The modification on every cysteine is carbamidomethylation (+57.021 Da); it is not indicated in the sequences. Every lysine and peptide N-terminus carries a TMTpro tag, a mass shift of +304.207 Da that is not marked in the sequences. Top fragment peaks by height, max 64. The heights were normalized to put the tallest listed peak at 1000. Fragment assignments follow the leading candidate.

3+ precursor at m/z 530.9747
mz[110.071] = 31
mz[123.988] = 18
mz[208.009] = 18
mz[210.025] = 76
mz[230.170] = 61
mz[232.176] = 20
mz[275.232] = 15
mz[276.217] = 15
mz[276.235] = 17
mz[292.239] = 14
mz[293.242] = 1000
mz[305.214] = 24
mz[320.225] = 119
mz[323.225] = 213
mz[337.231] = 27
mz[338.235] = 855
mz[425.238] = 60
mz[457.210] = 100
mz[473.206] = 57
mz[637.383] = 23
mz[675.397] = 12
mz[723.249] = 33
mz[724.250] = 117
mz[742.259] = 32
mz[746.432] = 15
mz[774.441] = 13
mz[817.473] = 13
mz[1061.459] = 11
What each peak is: y3+ (637.383), y4+ (774.441), b4+ (675.397), b5+ (746.432), b6+ (817.473), imm. H (110.071), intact tag (305.214)
Best candidate: VAAEAAHGEK
Certainty: very likely
Modified residues: only the fixed ones
Precursor mass error: +0.0 ppm
Explained intensity: 4%
Bond coverage: 4 of 9
Observed mass: 1589.902 Da
Termini: one end was not made by the enzyme

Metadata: Proteins were cut into peptides with trypsin. The data come from Orbitrap Exploris 480. Fragment peaks have been charge-reduced to 1+ wherever their charge could be determined.